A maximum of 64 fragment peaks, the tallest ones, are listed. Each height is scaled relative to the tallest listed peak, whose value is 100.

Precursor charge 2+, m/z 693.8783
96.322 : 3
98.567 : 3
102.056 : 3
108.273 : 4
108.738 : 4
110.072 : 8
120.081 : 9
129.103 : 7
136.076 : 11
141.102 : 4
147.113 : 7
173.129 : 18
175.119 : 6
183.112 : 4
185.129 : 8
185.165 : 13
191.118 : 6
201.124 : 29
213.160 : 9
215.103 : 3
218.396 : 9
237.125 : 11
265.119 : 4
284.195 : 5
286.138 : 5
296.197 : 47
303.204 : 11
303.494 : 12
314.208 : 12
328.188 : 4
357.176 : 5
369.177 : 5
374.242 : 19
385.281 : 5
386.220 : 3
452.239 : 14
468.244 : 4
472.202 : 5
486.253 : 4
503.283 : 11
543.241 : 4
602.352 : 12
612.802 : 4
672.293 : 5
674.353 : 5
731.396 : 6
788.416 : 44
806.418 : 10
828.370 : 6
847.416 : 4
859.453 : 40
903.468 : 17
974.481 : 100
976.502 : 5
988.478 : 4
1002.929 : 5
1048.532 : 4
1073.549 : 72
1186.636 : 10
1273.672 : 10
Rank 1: LSIVDAGEVEAGVK, 0.99
Modifications: none
Calculated mass: 1385.7402 Da
Explained intensity: 70%
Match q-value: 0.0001
Observed mass: 1385.742 Da
Residues whose order the peaks leave open: G12-V13
Interpreted peaks: {"immonium E": 102.06, "y1-H2O": 129.10, "y1": 147.11, "a2": 173.13, "b2-H2O": 183.11, "int(IV-CO)": 185.17, "b2": 201.12, "int(IV)": 213.16, "int(VD)": 215.10, "int(VDA)": 286.14, "b3-H2O": 296.20, "y3": 303.20, "b3": 314.21, "int(IVD)": 328.19, "int(AGEV)": 357.18, "y4": 374.24, "y5-NH3": 486.25, "y5": 503.28, "y6": 602.35, "y7": 731.40, "y8": 788.42, "y9": 859.45, "y10": 974.48, "y11": 1073.55, "y12": 1186.64, "y13": 1273.67}

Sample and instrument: Sample species: Drosophila melanogaster. Experimental condition: material: cultured cells; medium: Schneider's Drosophila medium; time: 48 h. Protease for the digest: trypsin. The instrument was Q Exactive HF, and the fragmentation method was HCD.